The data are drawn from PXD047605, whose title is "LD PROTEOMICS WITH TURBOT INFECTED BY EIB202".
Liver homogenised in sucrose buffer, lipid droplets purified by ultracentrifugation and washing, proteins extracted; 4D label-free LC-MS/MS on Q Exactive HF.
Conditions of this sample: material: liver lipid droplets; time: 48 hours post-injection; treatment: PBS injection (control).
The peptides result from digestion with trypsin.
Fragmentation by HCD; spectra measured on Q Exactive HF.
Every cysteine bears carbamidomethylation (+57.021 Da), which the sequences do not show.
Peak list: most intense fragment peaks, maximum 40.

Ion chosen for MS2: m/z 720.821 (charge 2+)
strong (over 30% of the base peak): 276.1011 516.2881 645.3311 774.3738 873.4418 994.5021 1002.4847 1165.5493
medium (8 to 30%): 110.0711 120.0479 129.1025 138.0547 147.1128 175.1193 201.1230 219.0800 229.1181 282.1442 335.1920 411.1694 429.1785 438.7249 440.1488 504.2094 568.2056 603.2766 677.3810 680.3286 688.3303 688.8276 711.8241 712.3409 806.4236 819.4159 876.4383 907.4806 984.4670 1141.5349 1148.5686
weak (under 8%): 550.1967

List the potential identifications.
AGM(+15.99)YEVEEGGVQR
Reliability: highly likely

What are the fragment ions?
y7 774.3738, y8 873.4418, y10 1165.5493, y9 1002.4847, b3 276.1011, y6 645.3311, y5 516.2881, p-CH4SO++ 688.8276, y1 175.1193, int(EV-CO) 201.1230, b5 568.2056, p-H2O++ 711.8241, b5-CH4SO 504.2094, y9-H2O 984.4670, int(EV) 229.1181, b6-CH4SO 603.2766, int(M(+15.99)YE) 440.1488, b5-H2O 550.1967

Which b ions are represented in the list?
b3 and b5.